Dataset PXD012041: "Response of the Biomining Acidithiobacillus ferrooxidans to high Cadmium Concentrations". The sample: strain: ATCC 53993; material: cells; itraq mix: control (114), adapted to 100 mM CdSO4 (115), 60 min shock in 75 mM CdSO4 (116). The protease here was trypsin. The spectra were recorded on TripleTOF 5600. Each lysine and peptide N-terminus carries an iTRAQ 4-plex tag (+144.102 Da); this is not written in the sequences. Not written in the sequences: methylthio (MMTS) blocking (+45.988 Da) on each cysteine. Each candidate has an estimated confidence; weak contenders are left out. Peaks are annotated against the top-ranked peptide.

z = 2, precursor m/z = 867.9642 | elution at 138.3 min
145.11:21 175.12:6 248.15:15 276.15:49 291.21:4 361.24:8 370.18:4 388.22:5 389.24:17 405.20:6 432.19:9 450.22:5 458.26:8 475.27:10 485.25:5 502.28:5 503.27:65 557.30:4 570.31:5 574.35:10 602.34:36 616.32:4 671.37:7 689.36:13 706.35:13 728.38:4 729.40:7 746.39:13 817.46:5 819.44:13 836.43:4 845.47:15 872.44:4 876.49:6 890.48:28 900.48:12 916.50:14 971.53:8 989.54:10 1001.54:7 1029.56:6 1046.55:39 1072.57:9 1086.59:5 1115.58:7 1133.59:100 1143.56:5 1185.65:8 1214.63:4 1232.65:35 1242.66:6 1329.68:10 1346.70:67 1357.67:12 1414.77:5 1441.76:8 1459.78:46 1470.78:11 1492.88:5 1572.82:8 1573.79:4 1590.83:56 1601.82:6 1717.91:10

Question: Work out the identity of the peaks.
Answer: 145.11 = cleaved tag, 175.12 = y_1, 248.15 = a_1, 276.15 = b_1, 361.24 = a_2, 389.24 = b_2, 405.20 = y_3, 475.27 = a_3, 503.27 = b_3, 574.35 = a_4, 602.34 = b_4, 671.37 = b_5-H2O, 706.35 = y_6, 728.38 = b_6-H2O, 746.39 = b_6, 819.44 = y_7, 845.47 = b_7, 890.48 = y_8, 916.50 = b_8, 971.53 = y_9-H2O, 989.54 = y_9, 1046.55 = y_10, 1115.58 = y_11-H2O, 1133.59 = y_11, 1232.65 = y_12, 1329.68 = y_13-NH3, 1346.70 = y_13, 1441.76 = b_13-H2O, 1459.78 = b_13

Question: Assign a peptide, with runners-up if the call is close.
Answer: MINVSGVALGMIETR
ID confidence: confident

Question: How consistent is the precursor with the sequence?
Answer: The calculated m/z equals 867.9718; accordingly, the error equals -8.7 ppm.

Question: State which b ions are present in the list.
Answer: b1, b2, b3, b4, b6, b7, b8 and b13.

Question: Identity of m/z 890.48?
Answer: At m/z 890.48 the ion is y_8, which denotes the last 8 residues (ALGMIETR), charge 1+.

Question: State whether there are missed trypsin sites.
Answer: No missed cleavages.